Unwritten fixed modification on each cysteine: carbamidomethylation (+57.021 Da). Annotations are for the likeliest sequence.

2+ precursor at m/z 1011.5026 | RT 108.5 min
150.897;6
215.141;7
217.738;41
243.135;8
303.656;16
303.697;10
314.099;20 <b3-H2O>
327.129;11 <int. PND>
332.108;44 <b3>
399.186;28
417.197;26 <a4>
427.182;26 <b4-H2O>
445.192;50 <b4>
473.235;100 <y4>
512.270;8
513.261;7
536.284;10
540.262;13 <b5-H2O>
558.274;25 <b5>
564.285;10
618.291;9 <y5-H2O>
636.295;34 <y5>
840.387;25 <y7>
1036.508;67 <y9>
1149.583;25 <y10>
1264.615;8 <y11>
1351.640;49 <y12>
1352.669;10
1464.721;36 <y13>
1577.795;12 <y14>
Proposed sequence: ESDIIISDLPVGFYPNDK
Confidence in the match: firm
Error: -4.3 ppm
Bond coverage: 10 of 17
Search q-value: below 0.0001
Protein's organism: Streptococcus mutans

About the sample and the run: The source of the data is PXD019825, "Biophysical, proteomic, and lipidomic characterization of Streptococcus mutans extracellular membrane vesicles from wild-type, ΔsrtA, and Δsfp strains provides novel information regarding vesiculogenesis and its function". Taxonomy: Streptococcus mutans serotype C. Conditions of this sample: material: cytoplasmic membrane; medium: Terleckyj defined medium; genotype: wild type. The protein sample was treated with trypsin for digestion. Spectrometer: Q Exactive HF.